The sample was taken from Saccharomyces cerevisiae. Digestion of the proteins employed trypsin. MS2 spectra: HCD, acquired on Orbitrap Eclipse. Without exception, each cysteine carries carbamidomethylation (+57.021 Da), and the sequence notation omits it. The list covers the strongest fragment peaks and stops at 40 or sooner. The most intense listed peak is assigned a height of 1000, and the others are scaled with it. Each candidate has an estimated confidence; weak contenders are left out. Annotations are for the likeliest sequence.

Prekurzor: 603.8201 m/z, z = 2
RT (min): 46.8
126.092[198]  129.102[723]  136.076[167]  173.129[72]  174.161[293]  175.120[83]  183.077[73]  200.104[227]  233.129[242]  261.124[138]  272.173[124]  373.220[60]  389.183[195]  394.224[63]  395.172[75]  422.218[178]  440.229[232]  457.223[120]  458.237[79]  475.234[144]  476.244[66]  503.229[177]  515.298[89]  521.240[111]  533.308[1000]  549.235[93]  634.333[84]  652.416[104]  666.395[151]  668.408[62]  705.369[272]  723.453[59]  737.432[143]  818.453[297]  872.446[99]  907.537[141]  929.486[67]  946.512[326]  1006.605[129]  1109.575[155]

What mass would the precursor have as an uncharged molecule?
1205.626 Da, from (m/z − 1.00728) × 2.

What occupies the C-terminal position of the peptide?
Arginine [R].

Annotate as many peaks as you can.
[(175.120, "y1"), (373.220, "y3"), (634.333, "y5"), (705.369, "y6"), (818.453, "y7"), (946.512, "y8"), (1109.575, "y9"), (261.124, "b2"), (389.183, "b3"), (929.486, "y8-NH3"), (233.129, "a2"), (136.076, "imm(Y)")]

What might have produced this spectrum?
1. PYQIANFPTR, very strong, 99%